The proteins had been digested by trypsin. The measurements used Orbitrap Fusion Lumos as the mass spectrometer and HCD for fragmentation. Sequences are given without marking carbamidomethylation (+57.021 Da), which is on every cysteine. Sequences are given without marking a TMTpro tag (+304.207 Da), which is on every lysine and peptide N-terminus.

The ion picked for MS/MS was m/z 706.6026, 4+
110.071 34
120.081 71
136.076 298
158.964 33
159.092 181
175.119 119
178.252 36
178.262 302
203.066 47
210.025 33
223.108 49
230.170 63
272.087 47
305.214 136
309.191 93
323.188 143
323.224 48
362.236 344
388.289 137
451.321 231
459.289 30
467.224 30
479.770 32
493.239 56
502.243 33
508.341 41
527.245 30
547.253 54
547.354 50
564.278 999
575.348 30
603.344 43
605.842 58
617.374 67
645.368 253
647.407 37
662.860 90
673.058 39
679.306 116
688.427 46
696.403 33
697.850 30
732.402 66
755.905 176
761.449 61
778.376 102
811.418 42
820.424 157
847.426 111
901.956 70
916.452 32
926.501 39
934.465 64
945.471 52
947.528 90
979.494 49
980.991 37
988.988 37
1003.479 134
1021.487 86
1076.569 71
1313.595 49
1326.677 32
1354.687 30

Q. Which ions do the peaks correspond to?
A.
136.076,Imm-Y
159.092,Imm-W
175.119,y(1)
203.066,int(SD)
305.214,tag ion
362.236,b(1)
459.289,b(2)
467.224,y(3)
547.253,y(4)-NH3
547.354,int(NK)
564.278,y(4)
605.842,y(7)^2+
617.374,a(3)
645.368,b(3)
647.407,int(KVD)
662.860,y(8)^2+
679.306,y(5)
732.402,b(4)
755.905,y(9)^2+
761.449,int(NKVD)
778.376,y(6)
811.418,y(10)-H2O^2+
820.424,y(10)^2+
847.426,b(5)
901.956,y(11)^2+
916.452,b(6)-H2O
934.465,b(6)
945.471,y(12)^2+
988.988,y(13)^2+
1003.479,b(7)-H2O
1021.487,b(7)
1313.595,b(9)

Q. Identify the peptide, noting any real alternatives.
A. GPWSDSSYEWNKVDPYER [confident]

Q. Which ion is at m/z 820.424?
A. m/z 820.424 is y(10)^2+: the last 10 residues (EWNKVDPYER), charge 2+.

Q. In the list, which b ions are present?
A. b1, b2, b3, b4, b5, b6, b7 and b9.

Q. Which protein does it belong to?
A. Calpain-1 catalytic subunit (Capn1, O35350), residues 305 to 322.